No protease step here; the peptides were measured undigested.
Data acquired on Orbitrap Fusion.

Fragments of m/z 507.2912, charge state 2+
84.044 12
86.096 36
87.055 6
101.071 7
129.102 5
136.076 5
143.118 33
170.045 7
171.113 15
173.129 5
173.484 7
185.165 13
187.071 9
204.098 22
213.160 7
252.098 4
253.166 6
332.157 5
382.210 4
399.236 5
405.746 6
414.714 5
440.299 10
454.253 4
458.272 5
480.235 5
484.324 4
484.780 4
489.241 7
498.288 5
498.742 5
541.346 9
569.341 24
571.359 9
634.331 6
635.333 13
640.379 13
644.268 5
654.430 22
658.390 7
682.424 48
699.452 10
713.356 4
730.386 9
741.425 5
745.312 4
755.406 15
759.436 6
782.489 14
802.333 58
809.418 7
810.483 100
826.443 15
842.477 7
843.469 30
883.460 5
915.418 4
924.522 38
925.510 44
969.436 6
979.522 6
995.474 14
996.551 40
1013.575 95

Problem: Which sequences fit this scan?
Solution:
- AVIREIQNA, probability 99%

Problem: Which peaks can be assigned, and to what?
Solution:
84.044 immonium E-H2O
86.096 immonium L/I
87.055 immonium N
101.071 immonium Q
143.118 a2
171.113 b2
185.165 int. VI-CO
187.071 y2-NH3
204.098 y2
213.160 int. VI
332.157 y3
399.236 int. IRE
405.746 b7++
440.299 b4
454.253 b8-NH3++
498.288 precursor-H2O++
541.346 a5
569.341 b5
654.430 a6
682.424 b6
713.356 y6-NH3
730.386 y6
782.489 a7
810.483 b7
826.443 y7-NH3
843.469 y7
924.522 b8
925.510 y8-NH3
1013.575 precursor

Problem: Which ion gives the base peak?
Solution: For m/z 810.483, the assignment is b7: the first 7 residues (AVIREIQ), charge 1+.

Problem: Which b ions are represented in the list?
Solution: b2, b4, b5, b6, b7 and b8.

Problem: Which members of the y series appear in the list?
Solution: y2, y3, y6 and y7.

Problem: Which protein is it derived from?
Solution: Endoplasmic reticulum transmembrane helix translocase (ATP13A1, Q9HD20), residues 731 to 739.